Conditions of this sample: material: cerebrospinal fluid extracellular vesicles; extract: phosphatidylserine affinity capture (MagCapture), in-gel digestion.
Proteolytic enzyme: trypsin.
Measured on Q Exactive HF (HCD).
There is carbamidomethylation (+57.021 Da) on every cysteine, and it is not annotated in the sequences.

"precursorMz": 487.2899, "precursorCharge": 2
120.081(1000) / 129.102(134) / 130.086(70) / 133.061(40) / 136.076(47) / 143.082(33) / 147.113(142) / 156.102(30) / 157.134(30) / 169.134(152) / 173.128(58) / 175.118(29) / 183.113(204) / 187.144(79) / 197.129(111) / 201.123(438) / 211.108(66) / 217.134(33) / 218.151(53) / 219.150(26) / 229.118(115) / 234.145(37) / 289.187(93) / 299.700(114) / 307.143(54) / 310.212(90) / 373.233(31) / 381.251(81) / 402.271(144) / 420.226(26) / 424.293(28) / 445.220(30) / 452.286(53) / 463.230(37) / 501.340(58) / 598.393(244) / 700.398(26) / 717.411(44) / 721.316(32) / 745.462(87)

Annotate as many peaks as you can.
- y1, 147.11
- y2, 218.15
- y3, 289.19
- y4, 402.27
- y5, 501.34
- y6, 598.39
- y6(2+), 299.70
- y7, 745.46
- y7(2+), 373.23
- b2, 229.12
- y1-18, 129.10
- y1-17, 130.09
- b2-18, 211.11
- a2, 201.12
- int(AA), 143.08
- int(PV-28), 169.13
- int(PV), 197.13
- int(PVL), 310.21
- int(PVLA), 381.25
- int(PVLAA), 452.29
- imm F, 120.08

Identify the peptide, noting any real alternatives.
EVFPVLAAK (confidence 99%)

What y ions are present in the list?
y1, y2, y3, y4, y5, y6 and y7.